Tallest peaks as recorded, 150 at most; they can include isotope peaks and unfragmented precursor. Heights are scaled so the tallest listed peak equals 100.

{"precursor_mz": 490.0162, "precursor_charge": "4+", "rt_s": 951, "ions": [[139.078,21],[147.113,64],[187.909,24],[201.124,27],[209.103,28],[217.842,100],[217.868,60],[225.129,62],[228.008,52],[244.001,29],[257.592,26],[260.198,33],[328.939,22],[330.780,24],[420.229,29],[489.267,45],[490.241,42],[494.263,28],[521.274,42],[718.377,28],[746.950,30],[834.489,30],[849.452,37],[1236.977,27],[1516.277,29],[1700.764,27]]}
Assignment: KVEHGALVHHAGTVTC(+57.02)LK, probability 90%
Mods: carbamidomethylation on C16 | Formula: C85H141N27O24S | Theoretical neutral mass: 1956.0363 Da | Error: -0.3 ppm | Explained intensity: 24% | Backbone bonds with an ion: 6 of 17 | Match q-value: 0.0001 | Neutral mass: 1956.036 Da
What each peak is: y1+ at 147.113 | y2+ at 260.198 | y3+ at 420.229 | y4+ at 521.274 | b8+ at 834.489 | y8+ at 849.452

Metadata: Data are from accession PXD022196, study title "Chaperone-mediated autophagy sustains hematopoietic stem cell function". Species of origin: Mus musculus. Sample details: material: LSK cells (Lin- Sca-1+ c-Kit+ hematopoietic stem and progenitor cells); method: GeLC-MS/MS, Q Exactive HF, positive ion mode; fraction: gel band 04. Cleavage enzyme: trypsin.